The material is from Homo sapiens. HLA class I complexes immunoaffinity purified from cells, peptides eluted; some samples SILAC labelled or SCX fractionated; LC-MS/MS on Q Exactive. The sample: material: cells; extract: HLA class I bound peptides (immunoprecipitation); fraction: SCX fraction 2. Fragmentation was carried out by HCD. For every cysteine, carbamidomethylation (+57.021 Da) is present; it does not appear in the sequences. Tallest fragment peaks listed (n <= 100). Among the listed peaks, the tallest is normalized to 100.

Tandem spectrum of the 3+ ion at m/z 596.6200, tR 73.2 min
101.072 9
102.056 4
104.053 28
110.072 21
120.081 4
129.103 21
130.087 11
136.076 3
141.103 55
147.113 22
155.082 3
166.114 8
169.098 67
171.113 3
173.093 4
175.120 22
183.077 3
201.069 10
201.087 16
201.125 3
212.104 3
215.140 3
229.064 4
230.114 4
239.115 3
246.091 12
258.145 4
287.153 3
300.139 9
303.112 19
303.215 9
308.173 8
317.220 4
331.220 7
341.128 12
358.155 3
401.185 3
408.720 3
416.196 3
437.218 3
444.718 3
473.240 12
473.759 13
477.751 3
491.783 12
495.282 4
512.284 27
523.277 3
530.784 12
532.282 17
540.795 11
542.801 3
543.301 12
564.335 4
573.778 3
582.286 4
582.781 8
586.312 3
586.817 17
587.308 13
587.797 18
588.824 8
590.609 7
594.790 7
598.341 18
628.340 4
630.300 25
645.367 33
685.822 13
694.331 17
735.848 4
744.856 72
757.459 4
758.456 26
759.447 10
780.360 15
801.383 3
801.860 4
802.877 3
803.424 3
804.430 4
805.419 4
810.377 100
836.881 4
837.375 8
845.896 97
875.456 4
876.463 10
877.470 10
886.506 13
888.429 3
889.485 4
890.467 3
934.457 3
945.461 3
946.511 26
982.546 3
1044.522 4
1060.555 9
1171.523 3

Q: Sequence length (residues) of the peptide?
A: 15 amino acid residues.

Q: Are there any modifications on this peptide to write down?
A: No, none to report.

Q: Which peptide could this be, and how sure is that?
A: PAMTQAQDEVEQERR (very high, 99%)

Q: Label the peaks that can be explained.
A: 101.07 imm(Q), 102.06 imm(E), 104.05 imm(M), 141.10 a2, 166.11 y2²⁺, 169.10 b2, 175.12 y1, 212.10 int TQ-H2O, 230.11 int TQ, 300.14 b3, 331.22 y2, 401.19 b4, 408.72 y6²⁺, 473.24 y7²⁺, 590.61 precursor-H2O³⁺, 594.79 y9²⁺, 630.30 y10²⁺, 685.82 y11-NH3²⁺, 694.33 y11²⁺, 735.85 y12-H2O²⁺, 744.86 y12²⁺, 801.86 y13-NH3²⁺, 810.38 y13²⁺, 836.88 y14-H2O²⁺, 837.38 y14-NH3²⁺, 845.90 y14²⁺, 1171.52 y9-NH3

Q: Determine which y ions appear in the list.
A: y1, y2, y6, y7, y9, y10, y11, y12, y13 and y14.

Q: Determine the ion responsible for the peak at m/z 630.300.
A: The m/z 630.300 peak is y10²⁺, meaning the last 10 residues (AQDEVEQERR), charge 2+.